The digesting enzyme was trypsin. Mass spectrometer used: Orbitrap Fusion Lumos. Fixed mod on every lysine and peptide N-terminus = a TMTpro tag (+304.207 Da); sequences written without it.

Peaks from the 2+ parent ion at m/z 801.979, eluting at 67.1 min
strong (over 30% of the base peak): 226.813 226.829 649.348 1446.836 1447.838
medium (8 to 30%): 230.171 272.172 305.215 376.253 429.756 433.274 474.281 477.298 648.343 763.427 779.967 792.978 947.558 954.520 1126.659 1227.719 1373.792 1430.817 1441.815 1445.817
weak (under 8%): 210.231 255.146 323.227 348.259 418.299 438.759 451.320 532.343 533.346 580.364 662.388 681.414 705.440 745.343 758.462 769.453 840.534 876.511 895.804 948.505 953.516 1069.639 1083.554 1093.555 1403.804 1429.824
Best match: ATGQTLALSAIPR
Estimated confidence: 0.99
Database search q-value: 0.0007
Matched peaks:
- y_2-NH3+, 255.146
- y_2+, 272.172
- cleaved tag, 305.215
- a_1+, 348.259
- b_1+, 376.253
- b_2+, 477.298
- b_4+, 662.388
- b_5+, 763.427
- prec-H2O++, 792.978
- y_8+, 840.534
- b_6+, 876.511
- b_7+, 947.558
- y_10+, 1069.639
- y_11+, 1126.659
- y_12+, 1227.719